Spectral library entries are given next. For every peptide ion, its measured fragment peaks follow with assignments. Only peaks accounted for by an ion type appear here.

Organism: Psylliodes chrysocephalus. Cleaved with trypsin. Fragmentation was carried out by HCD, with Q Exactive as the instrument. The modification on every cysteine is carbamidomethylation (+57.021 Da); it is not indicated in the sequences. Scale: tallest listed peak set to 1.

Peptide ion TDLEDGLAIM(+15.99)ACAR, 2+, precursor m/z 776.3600
175.119,0.24 "y1+";201.123,0.13 "int(DL-CO)";215.139,0.19 "int(LE-CO)";217.082,0.62 "b2+";229.118,0.13 "int(DL)";243.133,0.32 "int(LE)";330.166,0.41 "b3+";358.160,0.17 "int(DLE)";
406.184,0.14 "y3+";459.208,0.14 "b4+";477.225,0.29 "y4+";560.258,0.19 "y5-CH4SO+";613.248,0.14 "b6-H2O+";624.259,0.49 "y5+";673.346,0.31 "y6-CH4SO+";737.343,0.54 "y6+";
744.378,0.61 "y7-CH4SO+";808.380,1.00 "y7+";914.488,0.25 "y9-CH4SO+";921.462,0.18 "y8+";978.486,0.44 "y9+";1029.517,0.33 "y10-CH4SO+";1093.511,0.56 "y10+";1158.558,0.14 "y11-CH4SO+";
1222.556,0.33 "y11+"
ID confidence: near certain, 99%

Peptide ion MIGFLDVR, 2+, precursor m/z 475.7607
72.081,0.06 "imm V";86.097,0.33 "imm L/I";104.053,0.27 "imm M";120.081,0.13 "imm F";175.119,0.07 "y1+";205.097,0.02 "int(GF)";217.137,1.00 "a2+";245.132,0.13 "b2+";
274.187,0.41 "y2+";302.152,0.05 "b3+";318.179,0.02 "int(IGF)";389.214,0.03 "y3+";433.207,0.02 "int(GFLD)";502.298,0.04 "y4+";649.361,0.03 "y5+";706.388,0.51 "y6+";
819.477,0.05 "y7+"
ID confidence: near certain, 99%

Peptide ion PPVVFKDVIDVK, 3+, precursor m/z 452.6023
120.081,1.00 "imm F";129.102,0.70 "y1-H2O+";130.086,0.25 "y1-NH3+";147.113,0.48 "y1+";246.181,0.57 "y2+";294.179,0.10 "b3+";296.194,0.09 "int(PVV)";392.220,0.09 "b7++";
393.247,0.09 "b4+";629.874,0.10 "y11++";688.391,0.12 "y6+"
ID confidence: near certain, 99%